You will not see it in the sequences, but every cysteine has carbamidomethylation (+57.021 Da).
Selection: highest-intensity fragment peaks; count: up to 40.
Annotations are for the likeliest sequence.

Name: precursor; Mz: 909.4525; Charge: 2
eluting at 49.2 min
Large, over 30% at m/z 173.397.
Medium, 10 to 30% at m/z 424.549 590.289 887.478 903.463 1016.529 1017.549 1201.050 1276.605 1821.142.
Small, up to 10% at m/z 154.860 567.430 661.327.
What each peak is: 590.289 (y6), 661.327 (y7 +A), 903.463 (y9 +EL), 1016.529 (y10 +L), 1276.605 (y12 +EM)
Peptide candidates:
#1 DALEIEMLELAASAADR	probable
Calculated monoisotopic mass: 1816.8877 Da; Mass error: +1.5 ppm; Explained intensity: 30%; Backbone bonds with an ion: 5 of 16; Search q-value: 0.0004; Protein: Putative peptidase (FEAC_01050, A0A0D8FXW7); Residues whose order the peaks leave open: D1-I5, E6-M7, E9-L10, A12-R17

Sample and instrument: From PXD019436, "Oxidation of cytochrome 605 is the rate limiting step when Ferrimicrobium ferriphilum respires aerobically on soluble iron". The biological source of the sample is Ferrimicrobium acidiphilum DSM 19497. Cleavage enzyme: trypsin. The measurements used Orbitrap Fusion as the mass spectrometer and HCD for fragmentation.